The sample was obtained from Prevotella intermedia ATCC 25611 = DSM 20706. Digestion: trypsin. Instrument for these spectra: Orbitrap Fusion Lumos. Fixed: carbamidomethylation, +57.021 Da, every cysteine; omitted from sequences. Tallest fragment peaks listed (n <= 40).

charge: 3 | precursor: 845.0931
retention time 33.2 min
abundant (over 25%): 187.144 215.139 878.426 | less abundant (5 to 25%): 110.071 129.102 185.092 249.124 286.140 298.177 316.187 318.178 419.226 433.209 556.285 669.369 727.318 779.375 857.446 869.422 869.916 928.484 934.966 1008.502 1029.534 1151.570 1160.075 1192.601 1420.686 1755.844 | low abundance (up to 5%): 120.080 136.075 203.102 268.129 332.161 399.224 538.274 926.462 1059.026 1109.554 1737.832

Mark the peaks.
110.071: H immonium
120.080: F immonium
129.102: y1-H2O
136.075: Y immonium
185.092: int TT-H2O
187.144: a2
203.102: int TT
215.139: b2
249.124: int TF
298.177: b3-H2O
316.187: b3
318.178: y3
399.224: b4-H2O
419.226: y4
538.274: y5-H2O
556.285: y5
669.369: y6
727.318: int PTHNNY
779.375: y14^2
857.446: y8
869.422: y16-H2O^2
869.916: y16-NH3^2
878.426: y16^2
926.462: y17-NH3^2
928.484: y9
934.966: y17^2
1008.502: y18^2
1029.534: y10
1059.026: y19^2
1109.554: y20^2
1151.570: y21-NH3^2
1160.075: y21^2
1192.601: y11
1420.686: y13
1737.832: y16-H2O
1755.844: y16

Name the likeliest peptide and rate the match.
TITTTFLPTHNNYTASTLHTNGK - 99%